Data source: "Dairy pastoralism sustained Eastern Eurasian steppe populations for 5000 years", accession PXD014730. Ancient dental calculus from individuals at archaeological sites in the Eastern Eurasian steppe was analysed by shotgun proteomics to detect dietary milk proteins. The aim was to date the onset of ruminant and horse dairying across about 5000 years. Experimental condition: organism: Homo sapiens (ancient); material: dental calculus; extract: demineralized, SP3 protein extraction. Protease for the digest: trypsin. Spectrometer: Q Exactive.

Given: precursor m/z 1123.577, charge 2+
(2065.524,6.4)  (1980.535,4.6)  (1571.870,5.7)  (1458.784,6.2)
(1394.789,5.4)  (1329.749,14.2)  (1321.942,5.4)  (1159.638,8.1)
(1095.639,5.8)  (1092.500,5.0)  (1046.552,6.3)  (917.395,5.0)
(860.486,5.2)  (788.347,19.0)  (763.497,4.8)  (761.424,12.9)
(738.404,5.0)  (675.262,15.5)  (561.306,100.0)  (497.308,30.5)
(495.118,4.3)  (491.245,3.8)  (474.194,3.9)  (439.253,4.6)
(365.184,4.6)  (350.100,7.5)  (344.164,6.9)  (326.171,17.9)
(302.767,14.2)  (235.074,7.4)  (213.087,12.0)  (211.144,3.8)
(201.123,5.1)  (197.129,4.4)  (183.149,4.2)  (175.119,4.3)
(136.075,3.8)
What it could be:
  M(ox)SDPDLIEGIIDAVSIPVM(ox)AK: 0.90
Order taken from the database: M1-S2, P4-L6, G9-I10, D12-A13, S15-I16, P17-V18, M19-K21
What each peak is: 365.184 (y3), 561.306 (y5), 761.424 (y7), 860.486 (y8), 1046.552 (y10), 1159.638 (y11), 1329.749 (y13), 1458.784 (y14), 1571.870 (y15), 235.074 (b2), 350.100 (b3), 675.262 (b6), 788.347 (b7), 917.395 (b8), 201.123 (y2-NH3), 497.308 (y5-CH4SO), 1095.639 (y11-CH4SO), 1394.789 (y14-CH4SO), 183.149 (int. IP-CO), 197.129 (int. PV), 211.144 (int. IP), 213.087 (int. DP), 326.171 (int. PDL), 344.164 (int. PVM(ox)), 439.253 (int. PDLI)